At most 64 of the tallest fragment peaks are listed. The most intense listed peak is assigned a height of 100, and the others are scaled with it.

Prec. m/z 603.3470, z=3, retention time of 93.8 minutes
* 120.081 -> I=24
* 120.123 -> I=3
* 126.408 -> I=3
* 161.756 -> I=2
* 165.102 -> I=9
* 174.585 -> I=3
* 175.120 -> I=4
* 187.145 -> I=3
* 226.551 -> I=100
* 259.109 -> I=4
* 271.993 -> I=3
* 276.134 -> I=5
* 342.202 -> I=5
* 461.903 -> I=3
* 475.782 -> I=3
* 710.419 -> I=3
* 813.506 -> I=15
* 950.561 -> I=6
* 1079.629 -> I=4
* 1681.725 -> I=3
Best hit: FQLDLLQHPMLLIAR (probable)
Modifications: none
Elemental formula: C84H138N22O20S
Precursor mass error: +0.7 ppm
Matched intensity: 34%
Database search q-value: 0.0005
From protein: Isocitrate lyase (FOMPIDRAFT_1022413, S8EJF0)
Position in protein: 268-282
Peak assignments:
imm F	120.081
y1	175.120
b2-NH3	259.109
b2	276.134
internal LDL	342.202
y8++	475.782
y12++	710.419
y7	813.506
y8	950.561

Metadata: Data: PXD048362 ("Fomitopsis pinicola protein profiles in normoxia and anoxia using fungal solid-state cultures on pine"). Organism(s): Fomitopsis pinicola. The proteins were cleaved with trypsin. These spectra were measured on Orbitrap Exploris 480.